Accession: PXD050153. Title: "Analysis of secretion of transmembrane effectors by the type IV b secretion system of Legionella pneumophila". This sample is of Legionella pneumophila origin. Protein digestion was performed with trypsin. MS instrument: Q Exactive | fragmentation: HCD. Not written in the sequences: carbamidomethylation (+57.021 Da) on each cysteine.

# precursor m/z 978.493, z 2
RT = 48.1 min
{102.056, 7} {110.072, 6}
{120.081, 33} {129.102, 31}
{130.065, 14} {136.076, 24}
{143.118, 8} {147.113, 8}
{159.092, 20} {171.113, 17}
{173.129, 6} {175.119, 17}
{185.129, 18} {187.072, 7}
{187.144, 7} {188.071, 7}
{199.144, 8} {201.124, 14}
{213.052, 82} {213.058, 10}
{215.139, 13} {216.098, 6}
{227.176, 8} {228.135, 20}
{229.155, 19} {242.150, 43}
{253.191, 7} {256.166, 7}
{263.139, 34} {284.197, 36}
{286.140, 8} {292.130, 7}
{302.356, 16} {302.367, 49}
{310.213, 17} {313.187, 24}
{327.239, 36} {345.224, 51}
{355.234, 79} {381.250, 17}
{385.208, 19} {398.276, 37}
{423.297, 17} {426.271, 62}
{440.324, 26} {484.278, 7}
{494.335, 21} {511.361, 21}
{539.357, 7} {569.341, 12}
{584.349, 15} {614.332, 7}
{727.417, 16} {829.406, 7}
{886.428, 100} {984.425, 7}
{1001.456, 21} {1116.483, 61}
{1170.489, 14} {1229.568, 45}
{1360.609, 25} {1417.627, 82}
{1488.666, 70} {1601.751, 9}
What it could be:
#1 LGIALAGMIDDGPEE(me)DGLR (40%)
#2 LGIALAGMIDDGPE(me)EDGLR (40%)
#3 LGIALAGMIDDGPEED(me)GLR (5%)
The peaks do not settle the modification site.
Assignments for the leading candidate: 102.056 [imm(E)] | 143.118 [a_2] | 171.113 [b_2] | 175.119 [y_1] | 185.129 [internal IA] | 242.150 [internal GIA] | 256.166 [internal ALA] | 284.197 [b_3] | 286.140 [internal DGL] | 313.187 [internal ALAG] | 327.239 [a_4] | 345.224 [y_3] | 355.234 [b_4] | 511.361 [a_6] | 539.357 [b_6] | 727.417 [b_8] | 829.406 [y_7] | 886.428 [y_8] | 984.425 [y_9-NH3] | 1001.456 [y_9] | 1116.483 [y_10] | 1229.568 [y_11] | 1360.609 [y_12] | 1417.627 [y_13] | 1488.666 [y_14] | 1601.751 [y_15]